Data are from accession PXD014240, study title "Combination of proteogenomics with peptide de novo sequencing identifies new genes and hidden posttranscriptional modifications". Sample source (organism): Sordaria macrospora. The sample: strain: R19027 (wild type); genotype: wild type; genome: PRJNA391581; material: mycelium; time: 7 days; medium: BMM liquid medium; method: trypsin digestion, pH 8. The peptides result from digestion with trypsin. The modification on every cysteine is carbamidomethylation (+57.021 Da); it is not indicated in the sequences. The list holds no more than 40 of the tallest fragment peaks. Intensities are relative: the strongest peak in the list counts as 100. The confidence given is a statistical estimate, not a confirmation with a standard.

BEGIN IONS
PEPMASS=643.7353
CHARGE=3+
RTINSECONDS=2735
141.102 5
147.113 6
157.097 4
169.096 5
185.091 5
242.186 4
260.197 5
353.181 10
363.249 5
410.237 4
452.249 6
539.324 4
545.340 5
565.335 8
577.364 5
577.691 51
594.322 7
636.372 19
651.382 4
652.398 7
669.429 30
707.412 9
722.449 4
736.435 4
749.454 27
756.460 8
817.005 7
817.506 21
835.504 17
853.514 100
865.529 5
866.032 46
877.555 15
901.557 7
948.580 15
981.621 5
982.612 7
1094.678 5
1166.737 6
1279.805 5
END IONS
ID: KAPPGTVLALKPSPALQIK
Confidence in the match: very strong, 99%
Also possible: nothing close
Mods: none; Elemental formula: C90H157N23O23; Mass error: +0.9 ppm; Share of listed intensity explained: 52%; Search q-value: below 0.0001; Source protein: Ribosomal protein subunit S4 (SMACR_06066, A0A8S8ZKZ9); Taxon: Sordaria macrospora; Order not shown by the fragments: K1-A2, P4-V7, L8-A9, P14-Q17
Fragment annotation:
141.102 → int AP-CO
147.113 → y(1)
157.097 → int PS-CO
169.096 → int AP
185.091 → int PS
242.186 → y(2)-H2O
260.197 → y(2)
353.181 → int PPGT
410.237 → int KPSP
452.249 → int PPGTV
565.335 → int PPGTVL
594.322 → int PSPALQ
651.382 → b(7)
652.398 → y(6)-NH3
669.429 → y(6)
756.460 → y(7)
817.005 → y(16)^2+
835.504 → b(9)
853.514 → y(8)
865.529 → y(17)^2+
948.580 → b(10)